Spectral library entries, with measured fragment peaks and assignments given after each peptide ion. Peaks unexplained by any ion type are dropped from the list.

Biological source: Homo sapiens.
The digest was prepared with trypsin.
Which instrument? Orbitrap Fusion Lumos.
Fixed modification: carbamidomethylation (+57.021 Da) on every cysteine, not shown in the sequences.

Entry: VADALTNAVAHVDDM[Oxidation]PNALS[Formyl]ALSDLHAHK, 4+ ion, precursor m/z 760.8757
1290.687:18 [y12]
1219.643:46 [y11]
1106.558:100 [y10]
1093.523:21 [y20(2+)]
1088.551:22 [y10-H2O]
991.533:27 [y9]
981.136:15 [y28(3+)]
957.466:25 [y27(3+)]
920.495:31 [y8]
857.744:22 [y24(3+)]
807.411:66 [y7]
751.896:29 [y14(2+) M+1]
751.390:20 [y14(2+)]
720.381:24 [y6]
605.351:20 [y5]
492.268:15 [y4]
470.262:14 [b5]
371.192:17 [internal ADAL]
357.176:33 [b4]
355.210:16 [y3]
329.182:18 [a4]
300.155:15 [internal DAL]
286.140:69 [b3]
284.172:15 [y2]
283.140:21 [internal PNA]
258.108:28 [internal ADA]
215.139:18 [internal LT]
212.103:31 [internal PN]
187.071:21 [internal AD]
171.113:81 [b2]
147.113:44 [y1]
143.118:88 [a2]
130.086:18 [y1-NH3]
110.071:17 [imm. H]
Estimated probability: 85%

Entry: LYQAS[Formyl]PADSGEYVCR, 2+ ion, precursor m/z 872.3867
1467.615:11 [y13]
1450.583:9 [y13-NH3]
1339.555:50 [y12]
1268.520:51 [y11]
1250.501:9 [y11-H2O]
1153.493:100 [y10]
1136.475:2 [y10-NH3]
1056.442:8 [y9]
985.403:17 [y8]
870.377:43 [y7]
783.347:12 [y6]
725.307:16 [y13-H2O(2+)]
597.282:9 [y4]
577.250:10 [y10(2+)]
476.249:5 [b4]
434.216:5 [y3]
405.213:24 [b3]
363.165:5 [internal YQA]
335.150:8 [y2]
315.129:8 [internal QAS[Formyl]]
297.117:2 [internal QAS[Formyl]-H2O]
292.129:19 [internal YQ]
284.123:6 [internal AS[Formyl]P]
277.154:15 [b2]
249.159:36 [a2]
200.103:12 [internal QA]
175.119:13 [y1]
172.107:5 [internal QA-CO]
136.076:24 [imm. Y]
Estimated probability: 90%

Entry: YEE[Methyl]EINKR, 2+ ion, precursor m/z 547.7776
931.483:50 [y7]
914.457:4 [y7-NH3]
913.469:5 [y7-H2O]
802.441:31 [y6]
659.383:39 [y5]
641.374:4 [y5-H2O]
565.213:7 [b4]
539.267:9 [parent-NH3(2+)]
538.774:5 [parent-H2O(2+)]
537.219:3 [a4]
530.340:35 [y4]
466.245:37 [y7(2+)]
457.240:27 [y7-H2O(2+)]
436.171:15 [b3]
417.256:26 [y3]
401.724:8 [y6(2+)]
400.229:3 [y3-NH3]
330.194:3 [y5(2+)]
321.189:3 [y5-H2O(2+)]
303.213:6 [y2]
293.113:9 [b2]
273.108:5 [internal EE[Methyl]]
265.118:17 [a2]
175.119:25 [y1]
136.076:100 [imm. Y]
Estimated probability: 90%